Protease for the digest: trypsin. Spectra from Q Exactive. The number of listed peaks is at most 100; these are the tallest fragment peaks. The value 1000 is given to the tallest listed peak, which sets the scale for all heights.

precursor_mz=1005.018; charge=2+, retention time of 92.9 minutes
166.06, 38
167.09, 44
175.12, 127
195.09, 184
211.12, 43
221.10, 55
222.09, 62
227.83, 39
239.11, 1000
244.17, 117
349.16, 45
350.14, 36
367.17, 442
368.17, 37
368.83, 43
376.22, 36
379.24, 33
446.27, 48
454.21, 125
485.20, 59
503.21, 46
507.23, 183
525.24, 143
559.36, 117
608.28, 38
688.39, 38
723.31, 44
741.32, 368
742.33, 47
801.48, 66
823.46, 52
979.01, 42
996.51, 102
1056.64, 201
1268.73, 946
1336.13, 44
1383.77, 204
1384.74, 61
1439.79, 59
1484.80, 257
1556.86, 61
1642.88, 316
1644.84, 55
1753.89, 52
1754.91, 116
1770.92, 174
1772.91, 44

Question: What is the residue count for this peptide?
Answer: A total of 19 residues.

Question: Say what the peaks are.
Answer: y1 = 175.12, y4 = 446.27, y5 = 559.36, y6 = 688.39, y7 = 801.48, y10 = 1056.64, y12 = 1268.73, y13 = 1383.77, y14 = 1484.80, y16 = 1642.88, y17 = 1770.92, b2 = 239.11, b3 = 367.17, b4 = 454.21, b5 = 525.24, b7 = 741.32, y17-NH3 = 1753.89, b2-H2O = 221.10, b3-H2O = 349.16, b3-NH3 = 350.14, b5-H2O = 507.23, b6-H2O = 608.28, b7-H2O = 723.31, a2 = 211.12, precursor-NH3++ = 996.51

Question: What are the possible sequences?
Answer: THQSATDPDAAILEITGLR (99%)

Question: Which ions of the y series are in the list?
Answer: y1, y4, y5, y6, y7, y10, y12, y13, y14, y16 and y17.

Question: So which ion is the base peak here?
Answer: The annotation at m/z 239.11 is b2, which stands for the first 2 residues (TH), charge 1+.

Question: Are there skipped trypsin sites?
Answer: No missed cleavages.

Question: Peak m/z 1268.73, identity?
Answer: That peak, m/z 1268.73, is y12: the last 12 residues (PDAAILEITGLR), charge 1+.